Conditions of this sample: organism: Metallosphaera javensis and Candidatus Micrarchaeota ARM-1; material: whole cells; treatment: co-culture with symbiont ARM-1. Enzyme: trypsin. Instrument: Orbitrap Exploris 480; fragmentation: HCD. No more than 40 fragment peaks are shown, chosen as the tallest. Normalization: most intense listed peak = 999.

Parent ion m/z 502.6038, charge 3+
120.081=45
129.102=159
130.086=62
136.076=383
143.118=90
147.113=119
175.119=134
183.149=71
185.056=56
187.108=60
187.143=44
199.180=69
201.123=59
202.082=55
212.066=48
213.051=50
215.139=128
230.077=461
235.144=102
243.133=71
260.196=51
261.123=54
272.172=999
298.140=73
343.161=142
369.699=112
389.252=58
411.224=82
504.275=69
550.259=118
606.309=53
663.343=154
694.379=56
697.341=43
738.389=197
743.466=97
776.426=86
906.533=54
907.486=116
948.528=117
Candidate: IEDVTPIPHDTIR
ID confidence: 0.99
Next best: none found
Modifications: none
Chemical formula: C66H108N18O22
Monoisotopic mass: 1504.7886 Da
Explained intensity: 18%
Precursor neutral mass: 1504.790 Da
Residues the ladder does not order: I1-E2, D3-T5, P6-I7, P8-H9, T11-I12
Ions assigned: y1 = 175.12; y3 = 389.25; y4 = 504.28; y6 = 738.39; y6^2 = 369.70; y8 = 948.53; b2 = 243.13; a2 = 215.14